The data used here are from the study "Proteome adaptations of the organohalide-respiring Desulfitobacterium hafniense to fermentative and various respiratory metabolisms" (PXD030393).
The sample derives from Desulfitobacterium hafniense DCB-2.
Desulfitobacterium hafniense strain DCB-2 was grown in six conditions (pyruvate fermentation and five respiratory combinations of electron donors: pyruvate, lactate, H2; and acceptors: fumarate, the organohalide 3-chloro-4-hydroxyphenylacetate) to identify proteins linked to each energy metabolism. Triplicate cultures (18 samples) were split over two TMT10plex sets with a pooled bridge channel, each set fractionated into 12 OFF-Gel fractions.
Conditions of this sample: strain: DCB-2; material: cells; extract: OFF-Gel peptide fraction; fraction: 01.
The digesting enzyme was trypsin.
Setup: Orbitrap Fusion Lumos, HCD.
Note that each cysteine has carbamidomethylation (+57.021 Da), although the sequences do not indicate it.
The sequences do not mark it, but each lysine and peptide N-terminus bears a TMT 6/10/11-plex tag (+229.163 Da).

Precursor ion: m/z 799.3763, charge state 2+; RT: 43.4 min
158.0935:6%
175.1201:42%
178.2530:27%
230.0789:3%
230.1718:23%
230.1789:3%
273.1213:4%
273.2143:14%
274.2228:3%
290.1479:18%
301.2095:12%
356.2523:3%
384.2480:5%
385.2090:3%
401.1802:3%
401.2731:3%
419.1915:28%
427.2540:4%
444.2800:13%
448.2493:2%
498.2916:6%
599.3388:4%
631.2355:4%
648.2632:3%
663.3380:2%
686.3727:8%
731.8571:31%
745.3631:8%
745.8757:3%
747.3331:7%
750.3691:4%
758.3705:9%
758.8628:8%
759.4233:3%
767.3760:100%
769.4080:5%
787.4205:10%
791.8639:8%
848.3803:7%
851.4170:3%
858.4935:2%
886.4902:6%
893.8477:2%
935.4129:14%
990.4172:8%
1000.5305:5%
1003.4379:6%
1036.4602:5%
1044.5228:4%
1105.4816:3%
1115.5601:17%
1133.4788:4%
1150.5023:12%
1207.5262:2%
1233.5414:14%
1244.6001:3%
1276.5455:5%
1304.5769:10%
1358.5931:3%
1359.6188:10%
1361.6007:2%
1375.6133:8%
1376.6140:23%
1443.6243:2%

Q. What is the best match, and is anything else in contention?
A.
* AM[+15.9949]NTSTVNDEDR | firm

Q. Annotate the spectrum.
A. 767.38 [prec-64^2+], 175.12 [y1], 419.19 [y3], 230.17 [whole tag], 290.15 [y2], 1115.56 [b9-64], 1233.54 [y11-64], 273.21 [a1], 935.41 [y8], 301.21 [b1], 1150.50 [y10], 787.42 [b6-64], 686.37 [b5-64], 848.38 [y7], 747.33 [y6], 886.49 [b7-64], 158.09 [y1-17], 498.29 [b3-64], 384.25 [b2-64], 1036.46 [y9], 1000.53 [b8-64], 273.12 [y2-17], 1133.48 [y10-17], 750.37 [b5], 631.24 [y5-17], 599.34 [b4-64], 648.26 [y5], 1244.60 [b10-64], 851.42 [b6], 401.18 [y3-18], 663.34 [b4], 448.25 [b2]

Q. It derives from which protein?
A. Flagellar hook-associated protein 3 (Dhaf_4194, B8FTV9), residues 97 to 108.